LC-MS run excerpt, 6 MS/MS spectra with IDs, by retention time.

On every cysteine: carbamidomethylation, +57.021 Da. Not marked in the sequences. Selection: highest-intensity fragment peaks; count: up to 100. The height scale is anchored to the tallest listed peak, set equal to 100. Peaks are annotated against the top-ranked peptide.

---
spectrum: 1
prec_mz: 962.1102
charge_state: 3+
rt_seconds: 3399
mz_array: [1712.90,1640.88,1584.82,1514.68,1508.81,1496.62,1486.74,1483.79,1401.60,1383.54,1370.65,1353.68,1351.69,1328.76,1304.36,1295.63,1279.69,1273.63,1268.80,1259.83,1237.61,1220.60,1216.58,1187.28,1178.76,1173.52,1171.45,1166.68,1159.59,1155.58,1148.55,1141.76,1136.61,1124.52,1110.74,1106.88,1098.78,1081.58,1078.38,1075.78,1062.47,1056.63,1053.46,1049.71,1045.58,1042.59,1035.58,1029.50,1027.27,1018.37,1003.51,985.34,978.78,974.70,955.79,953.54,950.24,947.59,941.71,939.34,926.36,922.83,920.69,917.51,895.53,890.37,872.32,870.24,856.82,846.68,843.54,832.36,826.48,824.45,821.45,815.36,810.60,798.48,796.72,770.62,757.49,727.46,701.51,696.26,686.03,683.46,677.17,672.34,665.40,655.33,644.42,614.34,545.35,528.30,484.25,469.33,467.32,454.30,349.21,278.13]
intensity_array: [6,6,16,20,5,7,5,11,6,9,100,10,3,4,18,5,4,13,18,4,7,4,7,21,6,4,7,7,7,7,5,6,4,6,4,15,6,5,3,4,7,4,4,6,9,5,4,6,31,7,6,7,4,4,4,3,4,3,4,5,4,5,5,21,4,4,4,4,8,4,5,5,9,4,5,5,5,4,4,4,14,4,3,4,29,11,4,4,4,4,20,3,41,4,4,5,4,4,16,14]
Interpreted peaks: 278.13 b2; 349.21 b3; 528.30 y4-NH3; 545.35 y4; 644.42 y5; 672.34 b5; 686.03 y12^2; 757.49 y6; 832.36 b6; 917.51 y7; 1027.27 y18^2; 1045.58 y8; 1106.88 y19^2; 1159.59 y9; 1187.28 y20^2; 1216.58 y10; 1268.80 y21^2; 1273.63 y11; 1304.36 y22^2; 1353.68 y12-NH3; 1370.65 y12; 1383.54 b11-H2O; 1401.60 b11; 1483.79 y13; 1514.68 b12; 1584.82 y14; 1712.90 y15
Candidate sequences:
  YNAYCCPGWKTLPGGNQCIVPICR | 0.99
Modifications: only the fixed ones
Share of listed intensity explained: 58%
Species: Pogona vitticeps

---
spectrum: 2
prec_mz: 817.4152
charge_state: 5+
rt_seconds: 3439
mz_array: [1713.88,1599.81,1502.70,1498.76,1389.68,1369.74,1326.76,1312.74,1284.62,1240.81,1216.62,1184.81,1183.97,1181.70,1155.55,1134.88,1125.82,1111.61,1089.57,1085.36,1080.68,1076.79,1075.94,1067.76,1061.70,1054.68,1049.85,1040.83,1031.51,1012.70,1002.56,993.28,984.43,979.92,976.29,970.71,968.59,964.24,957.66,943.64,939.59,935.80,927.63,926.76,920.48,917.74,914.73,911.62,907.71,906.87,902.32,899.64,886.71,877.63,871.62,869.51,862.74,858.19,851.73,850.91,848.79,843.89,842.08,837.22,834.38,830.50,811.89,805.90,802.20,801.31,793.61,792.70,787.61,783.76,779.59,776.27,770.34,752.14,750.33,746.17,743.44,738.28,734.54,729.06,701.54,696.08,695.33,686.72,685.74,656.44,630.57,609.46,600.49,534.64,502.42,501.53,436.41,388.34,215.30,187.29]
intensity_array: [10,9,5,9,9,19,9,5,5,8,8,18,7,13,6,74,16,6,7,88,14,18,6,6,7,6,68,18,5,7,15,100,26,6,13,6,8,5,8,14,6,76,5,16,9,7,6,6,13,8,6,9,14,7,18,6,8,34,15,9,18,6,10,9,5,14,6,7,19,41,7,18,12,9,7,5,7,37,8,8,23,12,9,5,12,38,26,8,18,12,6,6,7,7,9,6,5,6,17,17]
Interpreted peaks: 187.29 a2; 215.30 b2; 388.34 y3; 502.42 y4; 630.57 y5; 701.54 y6; 830.50 y7; 935.80 y17^2; 939.59 b10-H2O; 943.64 y8; 957.66 b10; 993.28 y18^2 or b20^2; 1049.85 y19^2; 1080.68 y9; 1085.36 y20^2 or b32^3; 1125.82 y21-H2O^2; 1134.88 y21^2; 1181.70 y10; 1216.62 b12; 1240.81 y23^2; 1312.74 y11; 1326.76 y25^2; 1369.74 y12; 1498.76 y13; 1599.81 y14; 1713.88 y15
Candidate sequences:
  ITPGSKSAQSQMSQGDLVVAIDGVNTEGMTHLEAQNKIK | 0.99
Modifications: none
Share of listed intensity explained: 43%
Species: Pogona vitticeps

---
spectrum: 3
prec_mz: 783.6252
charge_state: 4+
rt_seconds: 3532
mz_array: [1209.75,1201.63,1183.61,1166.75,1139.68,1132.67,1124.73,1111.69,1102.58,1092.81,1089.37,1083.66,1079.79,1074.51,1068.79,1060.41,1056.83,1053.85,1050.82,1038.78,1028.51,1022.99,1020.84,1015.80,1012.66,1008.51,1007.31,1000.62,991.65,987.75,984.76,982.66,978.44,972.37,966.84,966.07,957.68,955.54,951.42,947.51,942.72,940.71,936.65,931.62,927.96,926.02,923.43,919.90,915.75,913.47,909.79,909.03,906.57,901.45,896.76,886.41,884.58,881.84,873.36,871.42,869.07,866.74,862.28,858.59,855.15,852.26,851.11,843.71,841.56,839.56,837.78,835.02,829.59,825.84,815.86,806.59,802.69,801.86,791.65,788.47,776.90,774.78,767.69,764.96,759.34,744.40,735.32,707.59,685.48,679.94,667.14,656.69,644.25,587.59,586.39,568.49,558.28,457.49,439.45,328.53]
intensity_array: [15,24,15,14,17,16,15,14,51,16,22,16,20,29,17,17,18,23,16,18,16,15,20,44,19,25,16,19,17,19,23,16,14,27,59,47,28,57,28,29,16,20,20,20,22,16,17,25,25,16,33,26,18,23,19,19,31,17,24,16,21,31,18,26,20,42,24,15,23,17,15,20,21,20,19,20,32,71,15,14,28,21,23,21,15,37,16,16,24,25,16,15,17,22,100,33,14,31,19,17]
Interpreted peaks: 744.40 y13^2 or y20-H2O^3; 801.86 y14^2; 884.58 b8; 909.03 y16^2; 955.54 b9; 966.07 y17^2; 966.84 b18^2; 1015.80 y18^2; 1089.37 y19^2; 1102.58 b10; 1124.73 y20^2; 1183.61 b11-H2O or y10-NH3; 1201.63 b11
Candidate sequences:
  VNNRAAEEAFVNDVDEASPGTEWERVAR | 0.90
Modifications: none
Share of listed intensity explained: 21%
Species: Pogona vitticeps

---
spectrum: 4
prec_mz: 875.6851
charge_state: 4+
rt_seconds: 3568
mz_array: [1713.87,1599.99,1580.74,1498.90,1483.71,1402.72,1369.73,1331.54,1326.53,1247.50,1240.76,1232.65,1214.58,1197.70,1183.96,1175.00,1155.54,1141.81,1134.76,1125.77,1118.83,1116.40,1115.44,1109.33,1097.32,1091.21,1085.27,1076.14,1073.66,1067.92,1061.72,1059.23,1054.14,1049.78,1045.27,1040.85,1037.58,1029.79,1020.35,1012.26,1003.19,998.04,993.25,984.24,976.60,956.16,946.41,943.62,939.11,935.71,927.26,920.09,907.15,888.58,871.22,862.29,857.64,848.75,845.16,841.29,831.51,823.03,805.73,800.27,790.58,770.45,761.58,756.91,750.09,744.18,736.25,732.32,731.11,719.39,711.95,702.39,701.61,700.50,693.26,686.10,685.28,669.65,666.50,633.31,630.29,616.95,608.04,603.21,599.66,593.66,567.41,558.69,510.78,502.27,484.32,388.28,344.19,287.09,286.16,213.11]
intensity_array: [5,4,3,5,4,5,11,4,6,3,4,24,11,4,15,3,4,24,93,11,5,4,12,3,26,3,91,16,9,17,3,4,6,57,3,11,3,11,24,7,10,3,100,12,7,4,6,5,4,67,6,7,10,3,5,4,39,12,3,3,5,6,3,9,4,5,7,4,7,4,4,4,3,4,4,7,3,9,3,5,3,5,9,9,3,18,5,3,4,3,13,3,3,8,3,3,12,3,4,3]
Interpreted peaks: 388.28 y3; 567.41 b11^2; 616.95 b12^2; 630.29 y5; 633.31 b6; 666.50 b13^2; 700.50 y19^3; 857.64 y15^2; 907.15 y16^2; 935.71 y17^2; 943.62 y8; 984.24 y18-H2O^2; 993.25 y18^2; 1020.35 b10; 1040.85 y19-H2O^2; 1049.78 y19^2; 1076.14 y20-H2O^2; 1085.27 y20^2; 1115.44 b11-H2O; 1125.77 y21-H2O^2; 1134.76 y21^2; 1183.96 y22^2; 1214.58 b12-H2O; 1232.65 b12; 1240.76 y23^2; 1331.54 b13; 1369.73 y12; 1402.72 b14; 1599.99 y14; 1713.87 y15
Candidate sequences:
  SAQSQMSQGDLVVAIDGVNTEGMTHLEAQNKIK | 0.99
Modifications: none
Share of listed intensity explained: 64%
Species: Pogona vitticeps

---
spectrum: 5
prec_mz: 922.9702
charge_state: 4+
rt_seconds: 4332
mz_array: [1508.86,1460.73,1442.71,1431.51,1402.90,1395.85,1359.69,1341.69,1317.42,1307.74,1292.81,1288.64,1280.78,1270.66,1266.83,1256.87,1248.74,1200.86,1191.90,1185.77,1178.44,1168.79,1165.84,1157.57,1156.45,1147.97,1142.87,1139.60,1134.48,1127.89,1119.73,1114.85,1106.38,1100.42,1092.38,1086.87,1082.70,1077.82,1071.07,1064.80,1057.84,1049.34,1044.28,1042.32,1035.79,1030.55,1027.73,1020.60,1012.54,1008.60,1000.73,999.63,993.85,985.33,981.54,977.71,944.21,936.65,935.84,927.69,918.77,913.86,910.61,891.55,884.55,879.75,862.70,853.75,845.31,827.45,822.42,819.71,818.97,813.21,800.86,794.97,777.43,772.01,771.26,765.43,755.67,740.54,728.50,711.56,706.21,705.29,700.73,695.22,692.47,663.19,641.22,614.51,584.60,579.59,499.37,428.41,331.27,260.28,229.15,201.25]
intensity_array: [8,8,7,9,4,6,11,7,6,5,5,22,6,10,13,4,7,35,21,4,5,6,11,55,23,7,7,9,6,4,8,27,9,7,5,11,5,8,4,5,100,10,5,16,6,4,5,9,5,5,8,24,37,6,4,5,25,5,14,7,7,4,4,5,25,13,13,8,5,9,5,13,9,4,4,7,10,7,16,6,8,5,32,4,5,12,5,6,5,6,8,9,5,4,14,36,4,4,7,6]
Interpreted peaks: 201.25 a2; 229.15 b2; 260.28 y2; 331.27 y3; 428.41 y4; 499.37 y5; 614.51 y6; 692.47 b6; 728.50 y7; 777.43 b20^3; 818.97 b14^2; 827.45 y8; 862.70 b15^2; 884.55 y9; 935.84 b25^3 or b16^2; 981.54 y10-H2O; 993.85 b17^2; 999.63 y10; 1000.73 y10 13C; 1020.60 b9; 1042.32 y29^3; 1057.84 b18^2; 1114.85 b19^2; 1119.73 b10; 1139.60 y12-H2O; 1157.57 y12; 1191.90 b21-H2O^2; 1200.86 b21^2; 1248.74 b11; 1270.66 y13-H2O; 1288.64 y13; 1341.69 y14-H2O; 1359.69 y14; 1395.85 b12; 1402.90 b25^2; 1431.51 b26^2; 1442.71 y15-H2O; 1460.73 y15; 1508.86 b13
Candidate sequences:
  VEPTHKSKIVEFLQSFDEITAMTGDGVNDAPALK isolated at M+1 | 0.90
Modifications: none
Share of listed intensity explained: 60%

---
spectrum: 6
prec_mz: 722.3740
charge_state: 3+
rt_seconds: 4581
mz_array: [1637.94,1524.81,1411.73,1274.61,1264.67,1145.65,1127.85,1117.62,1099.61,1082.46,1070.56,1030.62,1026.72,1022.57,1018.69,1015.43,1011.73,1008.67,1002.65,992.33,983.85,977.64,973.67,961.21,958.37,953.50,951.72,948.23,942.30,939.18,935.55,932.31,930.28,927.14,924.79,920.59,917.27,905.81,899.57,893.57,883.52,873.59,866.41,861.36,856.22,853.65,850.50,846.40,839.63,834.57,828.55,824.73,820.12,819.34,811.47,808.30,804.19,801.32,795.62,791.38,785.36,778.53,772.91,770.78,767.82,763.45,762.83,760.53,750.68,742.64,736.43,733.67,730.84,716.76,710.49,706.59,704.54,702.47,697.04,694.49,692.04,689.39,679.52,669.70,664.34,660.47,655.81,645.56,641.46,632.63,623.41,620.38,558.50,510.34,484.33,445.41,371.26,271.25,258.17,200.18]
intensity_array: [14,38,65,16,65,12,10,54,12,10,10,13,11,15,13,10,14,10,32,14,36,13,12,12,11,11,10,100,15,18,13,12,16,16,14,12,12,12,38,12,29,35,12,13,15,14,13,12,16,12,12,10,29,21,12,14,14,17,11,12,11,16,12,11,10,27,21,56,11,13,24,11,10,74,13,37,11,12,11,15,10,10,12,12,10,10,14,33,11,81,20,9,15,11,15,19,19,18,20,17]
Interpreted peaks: 200.18 b2; 271.25 b3; 445.41 y4; 558.50 y5; 623.41 b6-H2O; 632.63 y16^3 or y11^2; 641.46 b6; 645.56 y6; 694.49 b12-H2O^2; 706.59 y12^2; 716.76 precursor-H2O^3; 736.43 b7-H2O; 760.53 y7; 795.62 b14-H2O^2; 873.59 y8; 883.52 b8-H2O; 899.57 y15^2; 948.23 y16^2; 951.72 b17-H2O^2; 983.85 y17^2; 1002.65 y9; 1030.62 b9-H2O; 1117.62 y10; 1145.65 b10-H2O; 1264.67 y11; 1411.73 y12; 1524.81 y13; 1637.94 y14
Candidate sequences:
  QAAPCILFFDELDSIAKAR | 0.99
Modifications: only the fixed ones
Share of listed intensity explained: 51%
Species: Pogona vitticeps

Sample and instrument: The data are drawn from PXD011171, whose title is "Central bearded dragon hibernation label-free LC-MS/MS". The sample derives from Pogona vitticeps. The proteins were cleaved with trypsin. Instrument = Orbitrap Fusion Lumos. MS2 resolution: low (0.5 m/z tolerance).